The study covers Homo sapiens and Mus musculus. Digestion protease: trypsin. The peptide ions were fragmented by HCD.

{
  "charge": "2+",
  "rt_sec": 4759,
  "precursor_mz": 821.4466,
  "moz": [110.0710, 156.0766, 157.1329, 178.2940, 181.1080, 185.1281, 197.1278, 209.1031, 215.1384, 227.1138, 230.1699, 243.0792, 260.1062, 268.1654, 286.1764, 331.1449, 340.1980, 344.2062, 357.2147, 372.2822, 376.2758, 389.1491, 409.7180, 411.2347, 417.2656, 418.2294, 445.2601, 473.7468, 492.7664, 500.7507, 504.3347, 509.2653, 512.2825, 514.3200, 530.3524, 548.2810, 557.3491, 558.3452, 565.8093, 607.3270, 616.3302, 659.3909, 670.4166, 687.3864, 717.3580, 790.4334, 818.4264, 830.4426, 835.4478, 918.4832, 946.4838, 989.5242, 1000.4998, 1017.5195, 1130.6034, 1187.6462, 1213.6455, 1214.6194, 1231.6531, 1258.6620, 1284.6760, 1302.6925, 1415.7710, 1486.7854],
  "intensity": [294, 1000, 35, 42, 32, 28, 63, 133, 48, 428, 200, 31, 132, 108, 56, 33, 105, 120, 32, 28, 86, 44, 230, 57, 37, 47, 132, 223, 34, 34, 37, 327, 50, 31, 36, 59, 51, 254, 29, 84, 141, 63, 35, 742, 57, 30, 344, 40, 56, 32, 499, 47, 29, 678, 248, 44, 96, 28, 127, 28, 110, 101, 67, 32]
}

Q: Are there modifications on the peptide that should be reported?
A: Yes, a TMT 6/10/11-plex tag on the N-terminus.

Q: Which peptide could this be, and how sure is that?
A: [TMT6plex]-NTIEMQAITALAH
Confidence: confident, 99%

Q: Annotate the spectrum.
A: 110.0710 imm. H; 156.0766 y1; 157.1329 internal-AI-CO; 185.1281 internal-AI; 197.1278 internal-TI-H2O; 209.1031 y2-H2O; 215.1384 internal-TI; 227.1138 y2; 230.1699 whole tag; 260.1062 internal-MQ; 268.1654 internal-AIT-H2O; 286.1764 internal-AIT; 331.1449 internal-MQA; 340.1980 y3; 357.2147 internal-AITA; 389.1491 internal-EMQ; 411.2347 y4; 417.2656 a2; 445.2601 b2; 512.2825 y5; 530.3524 a3; 558.3452 b3; 659.3909 a4; 687.3864 b4; 790.4334 a5; 818.4264 b5; 946.4838 b6; 989.5242 a7; 1000.4998 b7-NH3; 1017.5195 b7; 1130.6034 b8; 1213.6455 b9-H2O; 1214.6194 b9-NH3; 1231.6531 b9; 1284.6760 b10-H2O; 1302.6925 b10; 1415.7710 b11

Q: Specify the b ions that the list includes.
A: b2, b3, b4, b5, b6, b7, b8, b9, b10 and b11.